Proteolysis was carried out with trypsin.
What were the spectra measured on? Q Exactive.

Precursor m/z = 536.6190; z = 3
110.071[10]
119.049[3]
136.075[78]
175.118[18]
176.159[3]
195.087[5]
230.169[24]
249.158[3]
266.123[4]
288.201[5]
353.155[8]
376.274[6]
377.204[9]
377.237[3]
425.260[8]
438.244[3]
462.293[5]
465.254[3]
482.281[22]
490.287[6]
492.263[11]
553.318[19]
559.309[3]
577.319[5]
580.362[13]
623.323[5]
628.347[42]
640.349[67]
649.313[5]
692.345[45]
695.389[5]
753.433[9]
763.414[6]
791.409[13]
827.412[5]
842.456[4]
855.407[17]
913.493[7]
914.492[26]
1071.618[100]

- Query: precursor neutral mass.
  Evaluating 3 × (m/z − 1.00728) gives 1606.835 Da.

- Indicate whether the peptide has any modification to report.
  Yes, a TMT 6/10/11-plex tag on the N-terminus and oxidation on M1.

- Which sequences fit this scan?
  (+229.16)-M(+15.99)LSDYISAGHLR
How sure: 99%

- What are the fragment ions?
  y1+ 175.118; y2+ 288.201; y3+ 425.260; y4+ 482.281; y5+ 553.318; y6+ 640.349; y7+ 753.433; b1+ 377.204; b2+ 490.287; b3+ 577.319; b4+ 692.345; b5+ 855.407; y4-NH3+ 465.254; y6-NH3+ 623.323; b3-H2O+ 559.309; b4-CH4SO+ 628.347; b5-CH4SO+ 791.409; a2+ 462.293; a5+ 827.412; int GH 195.087; int AGH 266.123; int SAGH 353.155; Imm-H 110.071; Imm-Y 136.075; intact tag 230.169

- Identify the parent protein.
  Death domain-containing protein (NEMVEDRAFT_v1g237924, A7RFT1), residues 391 to 402.